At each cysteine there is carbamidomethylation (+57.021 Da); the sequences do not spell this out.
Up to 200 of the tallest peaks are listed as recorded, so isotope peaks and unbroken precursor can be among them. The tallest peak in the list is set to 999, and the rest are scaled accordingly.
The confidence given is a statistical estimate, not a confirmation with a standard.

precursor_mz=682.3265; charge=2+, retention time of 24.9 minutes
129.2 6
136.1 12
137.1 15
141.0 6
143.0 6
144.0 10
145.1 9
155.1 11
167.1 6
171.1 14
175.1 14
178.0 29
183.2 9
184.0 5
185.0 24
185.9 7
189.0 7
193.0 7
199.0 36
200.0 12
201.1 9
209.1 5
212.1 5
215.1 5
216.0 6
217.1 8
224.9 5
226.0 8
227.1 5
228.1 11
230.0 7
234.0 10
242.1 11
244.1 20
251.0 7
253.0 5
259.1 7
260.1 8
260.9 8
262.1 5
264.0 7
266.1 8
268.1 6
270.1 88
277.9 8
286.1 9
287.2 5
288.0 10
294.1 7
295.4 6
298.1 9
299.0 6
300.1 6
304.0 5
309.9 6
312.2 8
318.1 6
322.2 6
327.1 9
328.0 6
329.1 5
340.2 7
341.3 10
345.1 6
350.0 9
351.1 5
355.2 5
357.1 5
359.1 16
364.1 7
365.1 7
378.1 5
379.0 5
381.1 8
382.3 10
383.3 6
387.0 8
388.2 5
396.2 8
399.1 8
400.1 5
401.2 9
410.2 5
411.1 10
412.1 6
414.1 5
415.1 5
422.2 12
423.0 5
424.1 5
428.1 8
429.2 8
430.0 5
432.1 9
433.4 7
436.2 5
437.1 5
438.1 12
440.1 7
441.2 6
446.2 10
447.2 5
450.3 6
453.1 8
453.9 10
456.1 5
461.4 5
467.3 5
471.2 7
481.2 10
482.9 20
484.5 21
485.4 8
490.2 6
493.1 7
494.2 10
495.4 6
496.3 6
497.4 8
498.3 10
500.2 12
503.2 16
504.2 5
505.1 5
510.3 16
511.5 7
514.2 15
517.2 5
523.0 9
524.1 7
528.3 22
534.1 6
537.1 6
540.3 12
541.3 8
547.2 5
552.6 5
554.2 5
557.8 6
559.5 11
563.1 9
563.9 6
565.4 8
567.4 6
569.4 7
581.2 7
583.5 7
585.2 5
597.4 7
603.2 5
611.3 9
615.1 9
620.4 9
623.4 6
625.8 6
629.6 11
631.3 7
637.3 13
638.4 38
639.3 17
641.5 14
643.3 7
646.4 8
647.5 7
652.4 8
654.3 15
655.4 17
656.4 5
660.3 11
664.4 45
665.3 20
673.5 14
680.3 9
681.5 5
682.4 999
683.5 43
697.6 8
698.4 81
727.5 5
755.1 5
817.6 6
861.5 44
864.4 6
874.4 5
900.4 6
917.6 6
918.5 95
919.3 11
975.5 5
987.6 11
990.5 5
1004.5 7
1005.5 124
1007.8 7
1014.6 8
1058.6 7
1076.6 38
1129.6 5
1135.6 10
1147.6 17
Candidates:
* DTAASGYGTQNIR(+10) (0.99)
Modifications: a heavy SILAC label on R13
Formula: C49[13C]6H88N14[15N]4O22
Precursor mass error: -1.4 ppm
Protein: Nitric oxide synthase-interacting protein (NOSIP, Q9Y314)
Position in protein: 22-34
Organism: Homo sapiens
Order not shown by the fragments: D1-T2, Q10-N11
Interpreted peaks: 136.1 imm. Y, 185.0 y1, 199.0 b2-H2O, 217.1 b2, 270.1 b3-H2O, 288.0 b3, 298.1 y2, 359.1 b4, 446.2 b5, 503.2 b6, 504.2 b6+i, 540.3 y4, 623.4 y5-H2O, 641.5 y5, 673.5 precursor-H2O(2+), 698.4 y6, 861.5 y7, 918.5 y8, 1005.5 y9, 1076.6 y10, 1129.6 y11-H2O, 1147.6 y11

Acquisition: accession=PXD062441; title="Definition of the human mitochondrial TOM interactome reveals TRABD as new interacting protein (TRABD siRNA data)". Sample origin: Homo sapiens. Sample details: strain: HEK293 Flp-In T-REx; material: whole cell lysate; medium: SILAC DMEM high glucose with 10% dialyzed FBS; time: 72 h after siRNA transfection; silac mix: TRABD siRNA versus non-targeting siRNA. The digesting enzyme was trypsin. Instrument: Orbitrap Ascend (fragmentation by HCD). Low-resolution MS/MS; allow 0.5 m/z on fragment masses.